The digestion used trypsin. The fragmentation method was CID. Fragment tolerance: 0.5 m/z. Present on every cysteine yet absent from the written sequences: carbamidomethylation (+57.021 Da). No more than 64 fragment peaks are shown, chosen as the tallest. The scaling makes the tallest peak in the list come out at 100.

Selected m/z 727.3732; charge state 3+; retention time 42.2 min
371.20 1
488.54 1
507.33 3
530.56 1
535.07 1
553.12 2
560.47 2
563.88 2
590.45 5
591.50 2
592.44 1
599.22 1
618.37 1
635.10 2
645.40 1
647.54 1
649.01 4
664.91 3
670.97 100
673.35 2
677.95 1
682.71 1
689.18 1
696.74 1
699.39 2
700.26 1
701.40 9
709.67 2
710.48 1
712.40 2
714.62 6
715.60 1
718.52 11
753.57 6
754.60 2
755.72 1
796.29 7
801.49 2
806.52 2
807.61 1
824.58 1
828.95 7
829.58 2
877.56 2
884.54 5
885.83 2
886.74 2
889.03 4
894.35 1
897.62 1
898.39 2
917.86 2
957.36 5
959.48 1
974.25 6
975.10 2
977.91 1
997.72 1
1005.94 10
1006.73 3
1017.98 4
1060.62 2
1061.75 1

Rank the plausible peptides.
VAPPFRTAEVDIMYGEGISK [very strong]

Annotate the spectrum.
590.45 → y6
753.57 → y7
884.54 → y8
957.36 → y17++
1005.94 → y18++
649.01 → b12++
714.62 → b13++
796.29 → b14++
889.03 → b16++
974.25 → b18++
670.97 → y12++ or y18+++
591.50 → y6 13C
754.60 → y7 13C

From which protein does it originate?
Protein RecA (recA, P16971), residues 249 to 268.

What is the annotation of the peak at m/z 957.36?
The peak at m/z 957.36 comes from y17++, that is, the last 17 residues (PFRTAEVDIMYGEGISK), charge 2+.

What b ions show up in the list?
b12, b13, b14, b16 and b18.

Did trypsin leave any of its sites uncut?
1, on the C-terminal side of R6.